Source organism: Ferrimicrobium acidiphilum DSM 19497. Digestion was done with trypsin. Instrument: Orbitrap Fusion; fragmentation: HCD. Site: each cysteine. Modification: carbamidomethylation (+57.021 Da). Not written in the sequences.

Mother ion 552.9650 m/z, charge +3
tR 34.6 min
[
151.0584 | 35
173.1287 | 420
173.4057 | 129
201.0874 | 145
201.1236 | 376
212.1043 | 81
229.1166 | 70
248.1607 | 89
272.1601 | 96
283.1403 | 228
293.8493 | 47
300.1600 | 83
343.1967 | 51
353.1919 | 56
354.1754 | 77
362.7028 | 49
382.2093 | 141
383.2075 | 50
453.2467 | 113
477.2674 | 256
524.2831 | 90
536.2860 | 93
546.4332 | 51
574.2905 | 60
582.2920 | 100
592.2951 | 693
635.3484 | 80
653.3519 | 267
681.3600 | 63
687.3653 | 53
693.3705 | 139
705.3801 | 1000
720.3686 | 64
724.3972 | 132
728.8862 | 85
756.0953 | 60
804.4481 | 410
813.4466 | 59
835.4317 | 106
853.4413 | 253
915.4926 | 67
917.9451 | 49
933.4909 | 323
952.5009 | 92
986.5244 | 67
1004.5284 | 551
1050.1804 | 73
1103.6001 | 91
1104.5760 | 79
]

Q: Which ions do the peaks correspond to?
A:
ion	m/z
y2 +TK	248.1607
y4 +TQ	477.2674
y5 +D	592.2951
y6 +I	705.3801
y6(2+)	353.1919
y7 +V	804.4481
y8 +E	933.4909
y9 +A	1004.5284
y10 +V	1103.6001
y13(2+) +PNA	693.3705
y14(2+) +A	728.8862
b2 +SL	201.1236
b3 +A	272.1601
b8	724.3972
b9 +E	853.4413
b10 +V	952.5009
y5-18	574.2905
y6-18	687.3653
y9-18	986.5244
y14-17(2+)	720.3686
b6-18	536.2860
b7-18	635.3484
b9-18	835.4317
a2	173.1287
internal-AE	201.0874
internal-PN	212.1043
internal-EV	229.1166
internal-APN	283.1403
internal-APNA	354.1754
internal-PNAV	382.2093
internal-PNAVA	453.2467
internal-PNAVAE	582.2920

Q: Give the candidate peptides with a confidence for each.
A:
  SLAPNAVAEVIDTQTK, 0.99

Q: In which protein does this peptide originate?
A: Uncharacterized protein (FEAC_09450, A0A0D8FVC6), residues 120 to 135.